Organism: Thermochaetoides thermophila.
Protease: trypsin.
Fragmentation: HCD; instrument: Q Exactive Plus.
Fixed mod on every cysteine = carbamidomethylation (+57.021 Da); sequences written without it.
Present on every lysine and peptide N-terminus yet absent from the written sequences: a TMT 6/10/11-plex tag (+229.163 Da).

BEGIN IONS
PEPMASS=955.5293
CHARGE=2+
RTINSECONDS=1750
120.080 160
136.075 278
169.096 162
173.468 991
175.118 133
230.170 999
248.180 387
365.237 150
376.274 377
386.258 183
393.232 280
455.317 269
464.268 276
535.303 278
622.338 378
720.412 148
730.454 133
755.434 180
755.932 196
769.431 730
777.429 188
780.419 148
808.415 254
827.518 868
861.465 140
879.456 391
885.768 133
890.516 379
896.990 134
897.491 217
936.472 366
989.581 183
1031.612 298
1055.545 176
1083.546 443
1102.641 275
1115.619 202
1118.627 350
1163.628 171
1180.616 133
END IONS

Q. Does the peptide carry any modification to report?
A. No modification to report.

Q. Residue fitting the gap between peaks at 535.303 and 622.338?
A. Here the gap is 87.035, a match for serine (S) with its residue mass of 87.032.

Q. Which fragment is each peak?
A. 230.170 -> whole tag, 827.518 -> y(6), 769.431 -> b(10)++, 1083.546 -> b(8), 879.456 -> b(6), 622.338 -> b(4), 936.472 -> b(7), 1031.612 -> y(8), 393.232 -> b(1), 136.075 -> immonium Y, 535.303 -> b(3), 464.268 -> b(2), 1102.641 -> y(9), 455.317 -> int. PK, 808.415 -> b(5), 897.491 -> b(13)++ isotope, 1055.545 -> a(8), 120.080 -> immonium F, 365.237 -> a(1), 780.419 -> a(5), 861.465 -> b(12)++, 896.990 -> b(13)++, 730.454 -> y(5)

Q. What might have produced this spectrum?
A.
1) YAASWAGFPKPSAV (confidence 99%)

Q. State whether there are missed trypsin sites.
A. Zero.

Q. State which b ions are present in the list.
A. b1, b2, b3, b4, b5, b6, b7, b8, b10, b12 and b13.